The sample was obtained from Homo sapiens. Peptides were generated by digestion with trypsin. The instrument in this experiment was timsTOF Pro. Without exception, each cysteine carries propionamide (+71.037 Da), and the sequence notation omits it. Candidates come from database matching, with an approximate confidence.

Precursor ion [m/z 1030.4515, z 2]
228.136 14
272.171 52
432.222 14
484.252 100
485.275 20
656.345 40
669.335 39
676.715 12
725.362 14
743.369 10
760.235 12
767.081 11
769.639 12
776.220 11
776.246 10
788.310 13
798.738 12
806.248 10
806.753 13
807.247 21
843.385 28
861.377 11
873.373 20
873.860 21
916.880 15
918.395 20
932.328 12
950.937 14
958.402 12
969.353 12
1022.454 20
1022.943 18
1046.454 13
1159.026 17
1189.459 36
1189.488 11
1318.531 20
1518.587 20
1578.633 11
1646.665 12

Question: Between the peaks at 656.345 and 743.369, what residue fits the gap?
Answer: The two peaks differ by 87.024; this matches serine (S), residue mass 87.032.

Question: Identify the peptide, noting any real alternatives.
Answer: VQSVAGNSQCGDCGQPDPR
Estimated confidence: 99%

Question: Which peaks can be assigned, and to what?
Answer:
  272.171 y(2)
  484.252 y(4)
  669.335 y(6)
  843.385 y(7)
  958.402 y(8)
  1189.459 y(10)
  1518.587 y(13)
  788.310 y(14)++
  1646.665 y(15)
  873.373 y(16)++
  916.880 y(17)++
  228.136 b(2)
  485.275 b(5)
  656.345 b(7)
  743.369 b(8)
  725.362 b(8)-H2O

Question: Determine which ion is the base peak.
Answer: The signal at m/z 484.252 is annotated y(4): the last 4 residues (PDPR), charge 1+.